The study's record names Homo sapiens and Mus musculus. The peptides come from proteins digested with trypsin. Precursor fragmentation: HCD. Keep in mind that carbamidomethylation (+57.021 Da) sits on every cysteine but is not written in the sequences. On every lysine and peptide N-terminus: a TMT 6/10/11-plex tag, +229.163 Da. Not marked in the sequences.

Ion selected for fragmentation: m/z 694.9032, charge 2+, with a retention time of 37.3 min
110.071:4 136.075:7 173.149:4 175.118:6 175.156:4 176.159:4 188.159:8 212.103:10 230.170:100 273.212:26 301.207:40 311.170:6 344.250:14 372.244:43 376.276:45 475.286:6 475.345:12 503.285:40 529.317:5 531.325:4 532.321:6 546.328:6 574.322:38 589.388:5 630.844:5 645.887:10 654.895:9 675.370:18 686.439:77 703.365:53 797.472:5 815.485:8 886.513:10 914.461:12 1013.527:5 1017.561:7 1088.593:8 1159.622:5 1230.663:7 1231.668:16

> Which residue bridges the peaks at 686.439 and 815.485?
That is a gap of 129.046, so it matches glutamate (E) (residue mass 129.043).

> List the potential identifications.
AAMAEPNVK, high, 99%

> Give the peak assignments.
PN internal = 212.10, tag ion = 230.17, a1 = 273.21, b1 = 301.21, PNV internal = 311.17, a2 = 344.25, b2 = 372.24, y1 = 376.28, a3 = 475.29, y2 = 475.35, b3 = 503.29, a4 = 546.33, b4 = 574.32, y3 = 589.39, a5 = 675.37, y4 = 686.44, b5 = 703.37, y5-H2O = 797.47, y5 = 815.49, y6 = 886.51, b7 = 914.46, b8 = 1013.53, y7 = 1017.56, y8 = 1088.59

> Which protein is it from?
Squalene monooxygenase (Sqle, P52019, Mus musculus), residues 234 to 242.

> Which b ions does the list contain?
b1, b2, b3, b4, b5, b7 and b8.

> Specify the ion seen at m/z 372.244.
The peak at m/z 372.244 belongs to b2, i.e. the first 2 residues (AA), charge 1+.

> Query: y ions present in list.
y1, y2, y3, y4, y5, y6, y7 and y8.